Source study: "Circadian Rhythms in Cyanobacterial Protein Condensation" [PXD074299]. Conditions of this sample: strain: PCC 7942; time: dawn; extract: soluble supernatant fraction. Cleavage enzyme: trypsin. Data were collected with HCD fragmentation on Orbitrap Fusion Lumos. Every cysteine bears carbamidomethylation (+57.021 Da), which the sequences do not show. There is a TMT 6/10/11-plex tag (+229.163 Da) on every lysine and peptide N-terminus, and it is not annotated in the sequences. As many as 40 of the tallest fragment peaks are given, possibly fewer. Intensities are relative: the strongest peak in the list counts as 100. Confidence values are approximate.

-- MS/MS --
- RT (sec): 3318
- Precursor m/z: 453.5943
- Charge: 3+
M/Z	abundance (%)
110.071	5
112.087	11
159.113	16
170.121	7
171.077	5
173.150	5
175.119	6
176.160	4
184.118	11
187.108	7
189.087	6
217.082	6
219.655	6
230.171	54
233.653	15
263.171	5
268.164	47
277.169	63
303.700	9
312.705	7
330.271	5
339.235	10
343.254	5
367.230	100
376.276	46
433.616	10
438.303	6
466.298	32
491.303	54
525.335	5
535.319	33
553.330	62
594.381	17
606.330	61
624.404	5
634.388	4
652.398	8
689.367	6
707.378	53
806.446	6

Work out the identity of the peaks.
376.276 [y1 +K], 491.303 [y2 +D], 606.330 [y3 +D], 707.378 [y4 +T], 806.446 [y5 +V], 367.230 [b1 +H], 184.118 [b1++], 466.298 [b2 +V], 233.653 [b2++], 553.330 [b3 +S], 277.169 [b3++], 652.398 [b4 +V], 689.367 [y4-H2O], 535.319 [b3-H2O], 268.164 [b3-H2O++], 634.388 [b4-H2O], 339.235 [a1], 438.303 [a2], 525.335 [a3], 624.404 [a4], 159.113 [internal-VS-CO], 187.108 [internal-VS], 189.087 [internal-TD-CO], 217.082 [internal-TD], 110.071 [imm(H)], 230.171 [whole tag]

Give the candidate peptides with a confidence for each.
* HVSVTDDK - 99%